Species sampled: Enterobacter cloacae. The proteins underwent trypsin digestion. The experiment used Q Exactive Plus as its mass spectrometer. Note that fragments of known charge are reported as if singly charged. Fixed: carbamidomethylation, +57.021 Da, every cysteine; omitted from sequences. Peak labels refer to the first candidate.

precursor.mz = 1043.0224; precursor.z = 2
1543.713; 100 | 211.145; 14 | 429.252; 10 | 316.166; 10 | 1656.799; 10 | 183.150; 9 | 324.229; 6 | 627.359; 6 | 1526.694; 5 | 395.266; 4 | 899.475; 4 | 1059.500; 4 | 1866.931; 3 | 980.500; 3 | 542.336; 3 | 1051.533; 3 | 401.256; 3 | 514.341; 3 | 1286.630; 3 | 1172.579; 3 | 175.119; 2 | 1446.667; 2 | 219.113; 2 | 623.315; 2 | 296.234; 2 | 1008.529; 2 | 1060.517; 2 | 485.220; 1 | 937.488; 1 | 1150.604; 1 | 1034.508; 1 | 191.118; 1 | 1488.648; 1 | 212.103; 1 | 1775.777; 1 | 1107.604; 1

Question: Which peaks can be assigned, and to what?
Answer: 175.119 y1; 183.150 PI-CO internal; 191.118 a2; 211.145 PI internal; 212.103 PN internal; 219.113 b2; 316.166 b3; 324.229 PII internal; 401.256 a4; 429.252 b4; 485.220 IPCN internal; 514.341 a5; 542.336 b5; 627.359 y5; 899.475 y8; 1008.529 b9-H2O; 1034.508 p-NH3²⁺; 1059.500 y9; 1172.579 y10; 1286.630 y11; 1446.667 y12; 1526.694 y13-NH3; 1543.713 y13; 1656.799 y14; 1866.931 y16

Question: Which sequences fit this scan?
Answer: {"AFPIIPCNLCGSQPNLQR": "99%"}

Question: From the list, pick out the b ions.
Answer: b2, b3, b4 and b5.

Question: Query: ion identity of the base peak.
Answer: Assignment for m/z 1543.713: y13, i.e. the last 13 residues (PCNLCGSQPNLQR), charge 1+.